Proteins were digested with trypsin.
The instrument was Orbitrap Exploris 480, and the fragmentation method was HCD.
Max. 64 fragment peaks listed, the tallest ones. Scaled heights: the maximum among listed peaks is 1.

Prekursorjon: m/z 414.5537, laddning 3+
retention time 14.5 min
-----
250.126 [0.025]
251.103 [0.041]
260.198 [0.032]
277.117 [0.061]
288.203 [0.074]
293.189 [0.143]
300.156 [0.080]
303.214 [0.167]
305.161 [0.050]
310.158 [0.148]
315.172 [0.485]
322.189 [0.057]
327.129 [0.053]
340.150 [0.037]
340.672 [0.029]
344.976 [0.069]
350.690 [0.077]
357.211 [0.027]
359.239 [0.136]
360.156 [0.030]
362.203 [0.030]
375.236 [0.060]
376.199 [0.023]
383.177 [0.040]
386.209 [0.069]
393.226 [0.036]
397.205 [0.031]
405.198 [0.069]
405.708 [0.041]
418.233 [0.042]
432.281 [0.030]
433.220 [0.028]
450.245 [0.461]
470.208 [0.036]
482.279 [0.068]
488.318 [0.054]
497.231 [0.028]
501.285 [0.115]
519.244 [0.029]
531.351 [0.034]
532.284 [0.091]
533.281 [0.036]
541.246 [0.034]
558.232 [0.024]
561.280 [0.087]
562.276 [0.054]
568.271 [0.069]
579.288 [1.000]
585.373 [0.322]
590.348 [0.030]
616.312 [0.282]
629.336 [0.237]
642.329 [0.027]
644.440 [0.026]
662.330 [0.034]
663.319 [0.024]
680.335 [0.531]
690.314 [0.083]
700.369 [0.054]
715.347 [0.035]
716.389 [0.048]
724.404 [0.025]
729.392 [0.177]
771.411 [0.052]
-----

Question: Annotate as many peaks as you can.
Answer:
| m/z | ion |
|---|---|
| 303.214 | y2 +KR |
| 532.284 | y5 +GGD |
| 629.336 | y6 +P |
| 315.172 | y6^2+ |
| 700.369 | y7 +A |
| 350.690 | y7^2+ |
| 771.411 | y8 +A |
| 386.209 | y8^2+ |
| 340.150 | b3-H2O |
| 300.156 | int. DIA |
| 327.129 | int. PGGD |

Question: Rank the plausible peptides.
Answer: ELDIAAPGGDKR
Estimated probability: 99%
Further peaks fit a co-eluting peptide: FTEGAFR, 2+, precursor 414.21. Ions: y2 322.189, y3 393.226, y4 450.245, y5 579.288, y6 680.335